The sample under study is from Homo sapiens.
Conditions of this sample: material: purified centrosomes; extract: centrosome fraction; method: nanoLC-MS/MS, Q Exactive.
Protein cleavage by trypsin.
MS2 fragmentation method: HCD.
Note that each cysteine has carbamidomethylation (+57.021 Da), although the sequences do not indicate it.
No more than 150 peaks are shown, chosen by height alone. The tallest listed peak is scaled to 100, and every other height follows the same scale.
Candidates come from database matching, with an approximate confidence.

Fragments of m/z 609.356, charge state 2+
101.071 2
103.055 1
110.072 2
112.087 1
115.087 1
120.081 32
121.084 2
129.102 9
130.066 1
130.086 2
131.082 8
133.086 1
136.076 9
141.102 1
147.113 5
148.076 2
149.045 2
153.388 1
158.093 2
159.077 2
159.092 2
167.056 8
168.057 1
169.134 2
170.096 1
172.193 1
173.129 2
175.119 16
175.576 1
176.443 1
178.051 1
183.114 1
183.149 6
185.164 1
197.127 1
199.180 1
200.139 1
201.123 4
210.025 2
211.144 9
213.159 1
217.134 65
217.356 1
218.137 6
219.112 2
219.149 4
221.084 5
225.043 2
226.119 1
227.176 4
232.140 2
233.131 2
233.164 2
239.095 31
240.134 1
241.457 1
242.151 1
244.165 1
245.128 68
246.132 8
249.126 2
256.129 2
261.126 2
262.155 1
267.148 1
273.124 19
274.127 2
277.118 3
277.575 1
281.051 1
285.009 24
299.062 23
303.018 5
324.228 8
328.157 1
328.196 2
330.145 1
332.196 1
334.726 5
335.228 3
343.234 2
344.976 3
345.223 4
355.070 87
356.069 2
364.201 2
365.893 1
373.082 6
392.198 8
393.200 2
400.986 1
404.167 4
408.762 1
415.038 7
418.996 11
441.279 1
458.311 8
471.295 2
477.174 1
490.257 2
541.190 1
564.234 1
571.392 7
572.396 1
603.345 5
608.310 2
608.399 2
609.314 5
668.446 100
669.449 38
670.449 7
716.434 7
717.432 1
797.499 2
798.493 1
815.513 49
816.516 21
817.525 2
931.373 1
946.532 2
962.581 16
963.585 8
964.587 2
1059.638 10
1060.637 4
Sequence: SAPFFPIIIGR, firm, 99%
Mods: none
Chemical formula: C60H92N14O13
Matched intensity: 41%
Cleavages seen: 9 of 10
Protein's organism: Homo sapiens
Measured neutral mass: 1216.697 Da
Fragment ions: 112.087 (R-NH3 immonium) | 120.081 (F immonium) | 121.084 (F immonium iso1) | 131.082 (a2) | 158.093 (y1-NH3) | 159.077 (b2) | 175.119 (y1) | 232.140 (y2) | 256.129 (b3) | 324.228 (PII internal) | 328.196 (y3-NH3) | 334.726 (y6(2+)) | 335.228 (y6(2+) iso1) | 345.223 (y3) | 392.198 (PFF internal) | 393.200 (PFF internal iso1) | 441.279 (y4-NH3) | 458.311 (y4) | 471.295 (FPII internal) | 571.392 (y5) | 572.396 (y5 iso1) | 668.446 (y6) | 669.449 (y6 iso1) | 670.449 (y6 iso2) | 815.513 (y7) | 816.516 (y7 iso1) | 817.525 (y7 iso2) | 962.581 (y8) | 963.585 (y8 iso1) | 964.587 (y8 iso2) | 1059.638 (y9) | 1060.637 (y9 iso1)